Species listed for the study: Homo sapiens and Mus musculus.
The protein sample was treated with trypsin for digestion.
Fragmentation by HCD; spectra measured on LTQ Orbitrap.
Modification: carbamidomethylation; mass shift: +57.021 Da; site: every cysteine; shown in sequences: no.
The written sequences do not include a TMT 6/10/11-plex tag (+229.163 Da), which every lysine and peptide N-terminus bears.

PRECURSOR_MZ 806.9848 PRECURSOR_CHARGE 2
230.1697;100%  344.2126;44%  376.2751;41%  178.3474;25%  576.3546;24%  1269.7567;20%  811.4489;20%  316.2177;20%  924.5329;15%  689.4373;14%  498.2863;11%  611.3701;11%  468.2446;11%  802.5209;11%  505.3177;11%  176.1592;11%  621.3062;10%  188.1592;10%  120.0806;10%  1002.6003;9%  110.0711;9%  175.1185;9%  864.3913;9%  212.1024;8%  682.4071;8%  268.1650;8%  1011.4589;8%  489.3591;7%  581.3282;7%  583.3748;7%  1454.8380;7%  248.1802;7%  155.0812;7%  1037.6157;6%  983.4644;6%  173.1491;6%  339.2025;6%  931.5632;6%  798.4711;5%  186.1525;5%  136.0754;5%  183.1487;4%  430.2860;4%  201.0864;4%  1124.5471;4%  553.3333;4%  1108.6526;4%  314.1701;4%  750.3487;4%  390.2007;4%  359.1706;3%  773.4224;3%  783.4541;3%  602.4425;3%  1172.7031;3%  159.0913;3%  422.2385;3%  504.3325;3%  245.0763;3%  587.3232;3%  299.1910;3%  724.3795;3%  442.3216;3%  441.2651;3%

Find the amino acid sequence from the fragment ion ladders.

The neutral mass is 1611.955 Da for the 2+ precursor at m/z 806.9848.

Starting from water plus a proton (19.018), the y series reads from the C-terminus:
y1 376.2751: +357.2573 = K(+229.16)
y2 505.3177: +129.0426 = E
y3 576.3546: +71.0369 = A
y4 689.4373: +113.0827 = L/I
y5 802.5209: +113.0836 = L/I
y6 931.5632: +129.0423 = E
y7 1002.6003: +71.0371 = A
y9 1172.7031: +170.1028 = a gap that could be A + V, or G + L/I
y10 1269.7567: +97.0536 = P
From the last y ion to the intact peptide (MH+): 343.21 = N with the terminal +229.16

b ions, from the N-terminus, starting at a proton (1.007):
b1 344.2126: +343.2053 = N with the terminal +229.16
b2 441.2651: +97.0525 = P
b3 498.2863: +57.0212 = G
b4 611.3701: +113.0838 = L/I
b5 682.4071: +71.0370 = A
b6 811.4489: +129.0418 = E
b7 924.5329: +113.0840 = L/I
b8 1037.6157: +113.0828 = L/I
b9 1108.6526: +71.0369 = A
The gap from the last b ion to the whole peptide (MH+, less water) is 486.30, which corresponds to a gap that could be E + K(+229.16)

The spectrum is assigned to NPGLAELIAEK, calculated mass 1611.960 Da. The mass differences alone cannot distinguish L from I.

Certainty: 99%
Fragment matches: intact tag 230.1697 | b1 344.2126 | y1 376.2751 | y3 576.3546 | y10 1269.7567 | b6 811.4489 | a1 316.2177 | b7 924.5329 | y4 689.4373 | b3 498.2863 | b4 611.3701 | int(PGLAE) 468.2446 | y5 802.5209 | y2 505.3177 | y7 1002.6003 | b5 682.4071 | int(PGL) 268.1650 | int(PGLAEL) 581.3282 | a4 583.3748 | int(PG) 155.0812 | b8 1037.6157 | int(PGLA) 339.2025 | y6 931.5632 | parent-NH3^2 798.4711 | int(AE) 201.0864 | b9 1108.6526 | int(LAE) 314.1701 | a6 783.4541 | y9 1172.7031 | b2 441.2651